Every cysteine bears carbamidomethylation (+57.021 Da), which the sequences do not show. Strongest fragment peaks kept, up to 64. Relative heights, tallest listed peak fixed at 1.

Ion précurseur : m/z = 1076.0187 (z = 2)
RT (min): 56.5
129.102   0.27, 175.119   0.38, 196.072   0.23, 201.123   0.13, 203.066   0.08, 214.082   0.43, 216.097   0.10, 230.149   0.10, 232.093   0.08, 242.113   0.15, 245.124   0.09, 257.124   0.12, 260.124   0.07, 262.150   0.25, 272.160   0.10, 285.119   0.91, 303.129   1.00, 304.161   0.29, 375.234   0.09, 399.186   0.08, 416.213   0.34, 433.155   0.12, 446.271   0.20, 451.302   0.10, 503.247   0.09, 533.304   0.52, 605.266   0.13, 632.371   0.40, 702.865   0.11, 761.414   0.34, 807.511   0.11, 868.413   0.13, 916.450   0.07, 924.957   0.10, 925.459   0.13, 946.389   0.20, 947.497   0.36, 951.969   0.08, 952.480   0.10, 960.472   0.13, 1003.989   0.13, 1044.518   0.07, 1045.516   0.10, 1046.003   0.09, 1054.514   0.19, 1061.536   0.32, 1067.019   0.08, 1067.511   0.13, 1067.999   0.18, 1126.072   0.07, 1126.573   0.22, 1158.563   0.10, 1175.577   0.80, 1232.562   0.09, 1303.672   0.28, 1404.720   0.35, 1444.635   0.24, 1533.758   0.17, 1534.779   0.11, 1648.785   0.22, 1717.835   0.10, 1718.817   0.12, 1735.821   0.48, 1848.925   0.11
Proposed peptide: (carb)-TSALSDETKNNWEVSALSR [secure]
Molecular formula: C89H143N27O35
Theoretical neutral mass: 2150.0240 Da
Matched intensity: 73%
Bond coverage: 18 of 18
Protein match: DNA-dependent protein kinase catalytic subunit (PRKDC, P78527)
Residues: 802-820
Protein's organism: Homo sapiens
Residues the ladder does not order: none
Interpreted peaks:
m/z 175.119: y1
m/z 262.150: y2
m/z 375.234: y3
m/z 446.271: y4
m/z 533.304: y5
m/z 632.371: y6
m/z 761.414: y7
m/z 947.497: y8
m/z 1061.536: y9
m/z 1175.577: y10
m/z 1303.672: y11
m/z 1404.720: y12
m/z 702.865: y12^2+
m/z 1533.758: y13
m/z 1648.785: y14
m/z 1735.821: y15
m/z 868.413: y15^2+
m/z 924.957: y16^2+
m/z 960.472: y17^2+
m/z 1003.989: y18^2+
m/z 232.093: b2
m/z 303.129: b3
m/z 416.213: b4
m/z 503.247: b5
m/z 245.124: y2-NH3
m/z 1044.518: y9-NH3
m/z 916.450: y16-NH3^2+
m/z 951.969: y17-NH3^2+
m/z 214.082: b2-H2O
m/z 285.119: b3-H2O
m/z 1067.019: parent-H2O^2+
m/z 1067.511: parent-NH3^2+
m/z 201.123: internal LS
m/z 203.066: internal SD
m/z 230.149: internal TK
m/z 272.160: internal SAL
m/z 433.155: internal SDET
m/z 925.459: y16^2+ M+1
m/z 1045.516: y9-NH3 M+1

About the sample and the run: Origin (species): Homo sapiens. Sample conditions: clinical group: histologically normal; time: fetal; material: ovary; extract: basic reversed-phase peptide fractionation; method: basic reversed-phase fractionation, LTQ Orbitrap Elite; fraction: 06. The proteins were cleaved with trypsin. Fragmentation method: HCD.